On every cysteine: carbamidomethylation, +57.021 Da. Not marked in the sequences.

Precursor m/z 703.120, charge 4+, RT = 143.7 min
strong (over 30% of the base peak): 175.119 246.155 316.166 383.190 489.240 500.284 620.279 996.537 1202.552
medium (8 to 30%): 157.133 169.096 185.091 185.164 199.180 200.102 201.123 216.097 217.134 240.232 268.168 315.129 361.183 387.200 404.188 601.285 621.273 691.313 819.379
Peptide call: AQANALVSQLPFAALLPAVDGAAMGADAR
Confidence: 90%
Modifications: none; Theoretical neutral mass: 2808.4592 Da; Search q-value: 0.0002; From protein: Glycosyl transferase, family 25 (SPO3385, Q5LN27); Protein positions: 55-83; Species: Ruegeria pomeroyi; Order not shown by the fragments: A1-Q2, A3-L10, P11-L16, P17-D20, G21-A22, G25-A26
Fragment annotation:
ion	m/z
internal PA	169.096
y(1)	175.119
b(2)	200.102
internal SQ	216.097
y(2)	246.155
internal DGAA	315.129
internal PFA	316.166
y(3)	361.183
internal PAVD	383.190
internal PFAA	387.200
y(5)	489.240
internal PFAAL	500.284
y(13)^2	601.285
y(6)	620.279
y(7)	691.313
y(9)	819.379
b(10)	996.537

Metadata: The study's record names Alteromonas macleodii and Ruegeria pomeroyi DSS-3. The sample: strain: DSS-3; material: cells; medium: acetate. Cleavage enzyme: trypsin. MS/MS acquired on Orbitrap Fusion.